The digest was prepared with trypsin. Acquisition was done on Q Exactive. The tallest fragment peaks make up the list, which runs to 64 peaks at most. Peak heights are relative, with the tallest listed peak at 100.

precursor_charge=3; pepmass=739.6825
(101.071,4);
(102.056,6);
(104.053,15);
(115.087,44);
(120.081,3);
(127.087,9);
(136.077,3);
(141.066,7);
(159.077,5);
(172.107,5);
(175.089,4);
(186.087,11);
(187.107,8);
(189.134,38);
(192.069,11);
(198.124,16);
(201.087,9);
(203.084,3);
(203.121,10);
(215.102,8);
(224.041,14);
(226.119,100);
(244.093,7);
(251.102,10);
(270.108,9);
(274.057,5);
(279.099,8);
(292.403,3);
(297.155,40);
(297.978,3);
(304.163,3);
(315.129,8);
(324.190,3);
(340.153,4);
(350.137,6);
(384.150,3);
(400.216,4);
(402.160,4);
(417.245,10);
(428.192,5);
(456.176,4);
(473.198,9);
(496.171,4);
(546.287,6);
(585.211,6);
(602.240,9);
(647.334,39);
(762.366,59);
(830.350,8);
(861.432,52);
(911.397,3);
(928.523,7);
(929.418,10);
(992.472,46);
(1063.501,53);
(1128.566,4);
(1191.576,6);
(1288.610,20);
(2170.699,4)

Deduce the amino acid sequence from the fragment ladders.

For precursor m/z 739.6825 and charge 3+: neutral mass 2216.026 Da.

Starting from water plus a proton (19.018), the y series reads from the C-terminus:
y(n) 189.134: +170.116 = maybe A + V, or G + L/I; order not shown
y(n) 304.163: +115.029 = D
y(n) 417.245: +113.082 = L/I
y(n) 546.287: +129.042 = E
y(n) 647.334: +101.047 = T
y(n) 762.366: +115.032 = D
y(n) 861.432: +99.066 = V
y(n) 992.472: +131.040 = M
y(n) 1063.501: +71.029 = A
y(n) 1191.576: +128.075 = Q
y(n) 1288.610: +97.034 = P
From: last y ion; to: whole peptide (MH+); difference: 928.42 = a gap (residues unknown)

From the N-terminus, the b series, with one proton (1.007) as its origin:
b2 159.077: +158.070 = maybe A + S, or G + T; order not shown
b4 402.160: +243.083 = maybe D + Q, or E + N, or G + W; order not shown
b5 473.198: +71.038 = A
b6 602.240: +129.042 = E
b8 830.350: +228.110 = maybe D + L/I, or E + V, or M + P; order not shown
b9 929.418: +99.068 = V

Partial sequence: [158.070 Da][243.083 Da]AE[228.110 Da]VPQAMVDTELD[170.116 Da]. Each L may be isoleucine.

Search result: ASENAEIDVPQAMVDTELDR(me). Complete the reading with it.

AS accounts for the 158.070 gap (calc. 158.069).
EN accounts for the 243.083 gap (calc. 243.086).
ID accounts for the 228.110 gap (calc. 228.111).
R(me) accounts for the 170.116 gap (calc. 170.117).
Its calculated mass is 2216.027 Da, and the precursor gives 2216.026.

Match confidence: very likely, 85%
Assignments:
226.119	internal PQ
762.366	y6
1063.501	y9
861.432	y7
992.472	y8
297.155	internal PQA
647.334	y5
189.134	y1
1288.610	y11
198.124	internal PQ-CO
104.053	imm. M
186.087	internal NA
417.245	y3
929.418	b9
201.087	internal AE
270.108	b3-H2O
602.240	b6
473.198	b5
315.129	internal ENA
830.350	b8
187.107	internal DV-CO
215.102	internal DV
141.066	b2-H2O
244.093	internal EN
1191.576	y10
102.056	imm. E
546.287	y4
585.211	b6-NH3
159.077	b2
428.192	internal PQAM
172.107	y1-NH3
175.089	internal AM-CO
400.216	y3-NH3
402.160	b4
101.071	imm. Q
456.176	b5-NH3
911.397	b9-H2O
384.150	b4-H2O
304.163	y2
203.084	internal AM